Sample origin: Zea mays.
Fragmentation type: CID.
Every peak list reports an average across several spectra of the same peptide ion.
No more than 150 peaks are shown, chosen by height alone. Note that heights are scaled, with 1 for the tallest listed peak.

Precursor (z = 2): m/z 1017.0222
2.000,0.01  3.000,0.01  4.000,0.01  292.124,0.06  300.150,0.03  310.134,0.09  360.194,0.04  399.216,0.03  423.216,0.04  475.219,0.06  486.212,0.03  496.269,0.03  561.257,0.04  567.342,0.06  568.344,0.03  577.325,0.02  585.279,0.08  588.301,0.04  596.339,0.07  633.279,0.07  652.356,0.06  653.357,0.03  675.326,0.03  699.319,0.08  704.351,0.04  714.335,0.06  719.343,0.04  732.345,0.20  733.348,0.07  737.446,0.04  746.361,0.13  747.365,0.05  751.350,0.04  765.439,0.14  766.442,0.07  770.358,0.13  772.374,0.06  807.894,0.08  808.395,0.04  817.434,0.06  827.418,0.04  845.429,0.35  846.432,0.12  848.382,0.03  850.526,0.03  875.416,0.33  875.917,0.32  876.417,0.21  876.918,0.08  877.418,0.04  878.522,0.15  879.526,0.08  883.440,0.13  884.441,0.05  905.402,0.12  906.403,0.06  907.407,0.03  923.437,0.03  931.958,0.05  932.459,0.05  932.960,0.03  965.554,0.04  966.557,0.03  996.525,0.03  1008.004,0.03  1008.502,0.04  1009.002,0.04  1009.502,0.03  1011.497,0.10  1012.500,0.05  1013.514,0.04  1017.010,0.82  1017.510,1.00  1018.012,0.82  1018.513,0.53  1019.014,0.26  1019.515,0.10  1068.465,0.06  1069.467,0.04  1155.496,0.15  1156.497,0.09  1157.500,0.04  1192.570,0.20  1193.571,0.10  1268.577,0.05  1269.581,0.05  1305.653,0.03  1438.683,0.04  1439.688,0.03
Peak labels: 360.194 [y3 +QGR] | 475.219 [y4 +D] | 588.301 [y5 +I] | 719.343 [y6 +M] | 848.382 [y7 +E] | 905.402 [y8 +G] | 1068.465 [y9 +Y] | 1155.496 [y10 +S] | 1268.577 [y11 +I] | 1438.683 [y13 +GL] | 875.416 [y16 2+ +PDV] | 931.958 [y17 2+ +L] | 496.269 [b5] | 652.356 [b7 +VG] | 765.439 [b8 +L] | 878.522 [b9 +I] | 965.554 [b10 +S] | 923.437 [y17-NH3 2+] | 577.325 [b6-H2O] | 737.446 [a8] | 850.526 [a9] | 1008.004 [parent-H2O 2+] | 1008.502 [parent-NH3 2+] | 1017.010 [parent 2+] | 653.357 [b7 M+1] | 766.442 [b8 M+1] | 875.917 [y16 2+ M+1] | 876.417 [y16 2+ M+2] | 876.918 [y16 2+ M+3] | 879.526 [b9 M+1] | 906.403 [y8 M+1] | 907.407 [y8 M+2] | 932.459 [y17 2+ M+1] | 932.960 [y17 2+ M+2] | 966.557 [b10 M+1] | 1009.002 [parent-NH3 2+ M+1] | 1009.502 [parent-NH3 2+ M+2] | 1017.510 [parent 2+ M+1] | 1018.012 [parent 2+ M+2] | 1018.513 [parent 2+ M+3] | 1069.467 [y9 M+1] | 1156.497 [y10 M+1] | 1157.500 [y10 M+2] | 1269.581 [y11 M+1] | 1439.688 [y13 M+1]
Sequence: LGLPDVGLISYGEMIDQGR (confidence 99%)
PTMs: none
Theoretical neutral mass: 2032.0299 Da
Share of listed intensity explained: 65%